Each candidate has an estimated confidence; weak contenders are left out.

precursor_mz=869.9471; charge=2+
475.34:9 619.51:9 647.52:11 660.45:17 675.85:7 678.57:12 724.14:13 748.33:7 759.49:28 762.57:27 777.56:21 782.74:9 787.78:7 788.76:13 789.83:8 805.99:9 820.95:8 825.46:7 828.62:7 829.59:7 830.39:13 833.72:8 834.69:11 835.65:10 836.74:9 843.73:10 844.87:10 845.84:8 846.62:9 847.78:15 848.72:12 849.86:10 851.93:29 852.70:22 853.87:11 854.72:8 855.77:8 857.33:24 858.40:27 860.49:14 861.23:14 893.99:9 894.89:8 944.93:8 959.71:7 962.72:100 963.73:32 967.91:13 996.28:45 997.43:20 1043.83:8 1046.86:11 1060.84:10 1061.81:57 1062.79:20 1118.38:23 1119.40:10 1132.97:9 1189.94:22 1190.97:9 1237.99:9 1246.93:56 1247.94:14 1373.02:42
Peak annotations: 647.52 is y7 | 762.57 is y8 | 962.72 is y10 | 1061.81 is y11 | 1189.94 is y13 | 1246.93 is y14 | 724.14 is y16^2 | 678.57 is b7 | 777.56 is b8 | 1043.83 is y11-H2O | 660.45 is b7-H2O | 759.49 is b8-H2O | 846.62 is b9-H2O | 959.71 is b10-H2O | 475.34 is b4-H2O or y5 | 861.23 is parent-H2O^2 | 963.73 is y10+i | 1062.79 is y11+i | 1190.97 is y13+i | 1247.94 is y14+i
Candidates:
  EYSLGGAVSLDTAAGTVK (prob. 0.99)
Formula: C75H123N19O28
Cleavages seen: 7 of 17
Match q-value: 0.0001
Protein's organism: Selaginella moellendorffii
Order not fixed by the main ion series: E1-Y2, S3-L4, G6-A7, S9-L10, T12-K18

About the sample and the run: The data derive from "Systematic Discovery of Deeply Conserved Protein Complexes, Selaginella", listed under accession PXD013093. In terms of species, the sample is from Selaginella moellendorffii. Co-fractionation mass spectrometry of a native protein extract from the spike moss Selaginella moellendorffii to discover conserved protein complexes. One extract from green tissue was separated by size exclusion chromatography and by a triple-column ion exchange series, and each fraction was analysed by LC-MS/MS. Conditions of this sample: run type: fraction series; material: green tissue; extract: native protein extract, size exclusion chromatography; fraction: SEC fraction 20. Digestion: trypsin. Source instrument: Orbitrap Fusion Lumos. Fragments were measured at unit resolution, so match them within 0.5 m/z.